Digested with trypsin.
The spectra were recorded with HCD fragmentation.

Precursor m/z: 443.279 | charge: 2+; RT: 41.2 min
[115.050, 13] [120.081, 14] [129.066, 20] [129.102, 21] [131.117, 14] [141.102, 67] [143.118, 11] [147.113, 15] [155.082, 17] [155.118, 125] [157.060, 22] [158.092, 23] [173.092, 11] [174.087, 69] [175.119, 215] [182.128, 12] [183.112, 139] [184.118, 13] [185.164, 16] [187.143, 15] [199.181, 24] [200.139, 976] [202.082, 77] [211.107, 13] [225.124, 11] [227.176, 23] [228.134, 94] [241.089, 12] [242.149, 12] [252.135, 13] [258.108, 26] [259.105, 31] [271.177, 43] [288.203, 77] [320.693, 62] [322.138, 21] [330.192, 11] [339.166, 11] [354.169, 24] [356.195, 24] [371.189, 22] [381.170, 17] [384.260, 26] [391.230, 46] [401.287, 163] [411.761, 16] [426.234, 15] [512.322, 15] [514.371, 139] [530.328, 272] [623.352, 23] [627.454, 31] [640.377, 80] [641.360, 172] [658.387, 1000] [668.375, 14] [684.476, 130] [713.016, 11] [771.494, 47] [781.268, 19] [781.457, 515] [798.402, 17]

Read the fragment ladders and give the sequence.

Precursor record: m/z 443.279 | charge 2+ | neutral mass 884.543 Da.

y ladder from the C-terminus, baseline water + proton = 19.018:
y1 175.119: +156.101 = R
y2 288.203: +113.084 = L/I
y3 401.287: +113.084 = L/I
y4 514.371: +113.084 = L/I
y5 627.454: +113.083 = L/I
y6 684.476: +57.022 = G
How far from the last y ion to MH+? 201.07 = a gap that fits N + S (order open)

b ions, from the N-terminus, starting at a proton (1.007):
b2 202.082: +201.075 = a gap that fits N + S (order open)
b3 259.105: +57.023 = G

Result: <gap 201.075>GLLLLR, incomplete where a mass is shown. L is written for L/I.

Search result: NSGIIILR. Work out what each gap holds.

The gap of 201.075 is NS, calculated 201.075.
Its calculated mass is 884.544 Da, and the precursor gives 884.543.

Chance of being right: 99%
Interpreted peaks:
* 175.119 = y1+
* 401.287 = y3+
* 514.371 = y4+
* 684.476 = y6+
* 202.082 = b2+
* 288.203 = y2+
* 174.087 = a2+
* 271.177 = y2-NH3+
* 627.454 = y5+
* 259.105 = b3+
* 384.260 = y3-NH3+
* 158.092 = y1-NH3+